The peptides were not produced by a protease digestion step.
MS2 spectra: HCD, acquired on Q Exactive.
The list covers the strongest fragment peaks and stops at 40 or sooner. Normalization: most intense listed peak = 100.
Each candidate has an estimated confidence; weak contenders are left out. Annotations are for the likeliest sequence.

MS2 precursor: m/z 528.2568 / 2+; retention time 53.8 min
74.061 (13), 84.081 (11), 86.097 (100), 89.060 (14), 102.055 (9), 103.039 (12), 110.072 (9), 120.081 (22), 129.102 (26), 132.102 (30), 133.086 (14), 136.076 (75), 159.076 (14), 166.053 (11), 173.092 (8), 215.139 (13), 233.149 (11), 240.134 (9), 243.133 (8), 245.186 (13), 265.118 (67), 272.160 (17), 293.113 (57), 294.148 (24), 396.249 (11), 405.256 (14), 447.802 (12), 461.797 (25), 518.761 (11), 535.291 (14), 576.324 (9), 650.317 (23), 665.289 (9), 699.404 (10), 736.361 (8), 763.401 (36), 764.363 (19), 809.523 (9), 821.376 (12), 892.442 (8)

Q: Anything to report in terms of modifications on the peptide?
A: Yes, report oxidation on M8.

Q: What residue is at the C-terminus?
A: Methionine [M].

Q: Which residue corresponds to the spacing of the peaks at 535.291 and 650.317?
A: Delta = 115.026; match: aspartate (D) (residue mass 115.027).

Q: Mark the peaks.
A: [(166.053, "y1"), (294.148, "y2"), (535.291, "y4"), (650.317, "y5"), (763.401, "y6"), (892.442, "y7"), (293.113, "b2"), (699.404, "y6-CH4SO"), (265.118, "a2"), (215.139, "internal EI-CO"), (243.133, "internal EI"), (84.081, "K-NH3 immonium"), (86.097, "L/I immonium"), (102.055, "E immonium"), (136.076, "Y immonium")]

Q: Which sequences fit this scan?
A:
1. YEIDLQKM[Oxidation] (very strong)

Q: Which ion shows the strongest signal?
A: Ion: L/I immonium. m/z: 86.097. Corresponds to the immonium ion of leucine or isoleucine.

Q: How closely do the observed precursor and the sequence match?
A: We calculate m/z 528.2575, so the error is -1.4 ppm.

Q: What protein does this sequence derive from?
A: Poly [ADP-ribose] polymerase 1 (PARP1, P09874), residues 689 to 696.

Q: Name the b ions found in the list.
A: b2.